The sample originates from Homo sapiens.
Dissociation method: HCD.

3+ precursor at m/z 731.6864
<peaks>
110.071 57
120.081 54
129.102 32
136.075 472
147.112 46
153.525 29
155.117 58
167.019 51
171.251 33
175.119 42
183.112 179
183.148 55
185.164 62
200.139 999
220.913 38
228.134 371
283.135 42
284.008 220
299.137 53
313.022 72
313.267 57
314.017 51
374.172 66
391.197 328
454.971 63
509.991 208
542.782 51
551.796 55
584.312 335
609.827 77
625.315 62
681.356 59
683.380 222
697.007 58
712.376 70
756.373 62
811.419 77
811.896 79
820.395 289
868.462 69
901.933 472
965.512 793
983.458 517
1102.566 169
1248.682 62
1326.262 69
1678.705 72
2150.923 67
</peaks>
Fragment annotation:
ion	m/z
imm(H)	110.071
imm(F)	120.081
imm(Y)	136.075
y(1)	175.119
a(2)	200.139
b(2)	228.134
b(3)-NH3	374.172
b(3)	391.197
y(10)-H2O²⁺	542.782
y(10)²⁺	551.796
y(5)	584.312
y(11)²⁺	625.315
y(6)	683.380
y(14)-NH3²⁺	811.896
y(14)²⁺	820.395
y(8)	868.462
y(15)²⁺	901.933
y(9)	965.512
y(16)²⁺	983.458
y(10)	1102.566
First choice: NLYYENFFHPQGVPSPQR (very high, 99%)
Modified residues: none
Chemical formula: C102H141N27O28
Cleavages seen: 10 of 17
Protein match: Forkhead box protein I1 (FOXI1, Q12951)
Protein positions: 29-46